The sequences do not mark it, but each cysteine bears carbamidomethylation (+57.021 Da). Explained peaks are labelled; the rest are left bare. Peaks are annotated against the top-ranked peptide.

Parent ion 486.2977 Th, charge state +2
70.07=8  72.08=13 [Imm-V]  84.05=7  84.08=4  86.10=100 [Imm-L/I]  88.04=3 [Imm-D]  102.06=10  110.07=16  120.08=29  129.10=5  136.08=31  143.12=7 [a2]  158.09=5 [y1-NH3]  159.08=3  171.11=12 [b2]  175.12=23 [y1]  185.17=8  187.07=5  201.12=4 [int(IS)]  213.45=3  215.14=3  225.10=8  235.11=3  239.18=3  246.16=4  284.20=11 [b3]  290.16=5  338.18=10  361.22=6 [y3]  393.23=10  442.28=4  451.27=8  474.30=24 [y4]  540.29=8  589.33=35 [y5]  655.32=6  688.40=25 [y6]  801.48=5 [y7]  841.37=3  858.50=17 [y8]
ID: LGLVDISVR
Estimated confidence: 99%
Other contenders: -
Mods: none
Calculated monoisotopic mass: 970.5811 Da
Bonds covered: 7 of 8
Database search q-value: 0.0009
Neutral mass: 970.581 Da
Looks chimeric with: HSLLYGEDFFAR (3+, m/z 485.57): b2 225.10, y2 246.16, b3 338.18, y3 393.23, b4 451.27, y4 540.29, y5 655.32

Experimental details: The origin of the sample is Dreissena polymorpha. For digestion, trypsin was used. Instrument: Q Exactive.